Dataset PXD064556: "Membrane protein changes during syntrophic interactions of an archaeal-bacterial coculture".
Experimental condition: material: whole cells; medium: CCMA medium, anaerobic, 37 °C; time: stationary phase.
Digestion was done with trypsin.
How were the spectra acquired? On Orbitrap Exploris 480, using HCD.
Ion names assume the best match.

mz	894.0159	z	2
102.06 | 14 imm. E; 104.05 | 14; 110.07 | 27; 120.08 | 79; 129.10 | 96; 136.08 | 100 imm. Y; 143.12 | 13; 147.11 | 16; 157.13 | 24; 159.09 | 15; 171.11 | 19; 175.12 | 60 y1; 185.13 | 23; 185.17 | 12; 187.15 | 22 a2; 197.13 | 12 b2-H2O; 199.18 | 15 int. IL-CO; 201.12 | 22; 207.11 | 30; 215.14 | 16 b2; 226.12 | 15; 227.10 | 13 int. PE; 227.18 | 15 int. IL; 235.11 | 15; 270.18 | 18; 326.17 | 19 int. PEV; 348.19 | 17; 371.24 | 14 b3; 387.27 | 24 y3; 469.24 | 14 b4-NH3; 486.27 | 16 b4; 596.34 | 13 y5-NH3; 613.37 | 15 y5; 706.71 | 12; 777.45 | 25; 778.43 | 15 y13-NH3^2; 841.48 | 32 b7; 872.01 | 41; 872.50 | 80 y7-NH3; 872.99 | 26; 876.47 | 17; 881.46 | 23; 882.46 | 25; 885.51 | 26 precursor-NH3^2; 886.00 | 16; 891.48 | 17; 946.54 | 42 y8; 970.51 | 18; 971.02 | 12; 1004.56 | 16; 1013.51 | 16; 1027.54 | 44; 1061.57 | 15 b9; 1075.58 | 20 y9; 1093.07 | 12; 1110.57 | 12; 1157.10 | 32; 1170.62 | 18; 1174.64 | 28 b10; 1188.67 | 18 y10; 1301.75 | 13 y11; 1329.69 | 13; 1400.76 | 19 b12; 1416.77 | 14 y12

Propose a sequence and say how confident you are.
1. TIRDILEGYLPEVLR [0.99]

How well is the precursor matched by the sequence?
The calculated m/z equals 894.0067; accordingly, the error equals +10.3 ppm.

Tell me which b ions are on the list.
b2, b3, b4, b7, b9, b10 and b12.

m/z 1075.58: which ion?
The ion y9 gives the peak at m/z 1075.58; it corresponds to the last 9 residues (EGYLPEVLR), charge 1+.

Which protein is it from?
Cysteine--tRNA ligase (cysS, Q72BQ5, Nitratidesulfovibrio vulgaris), residues 275 to 289.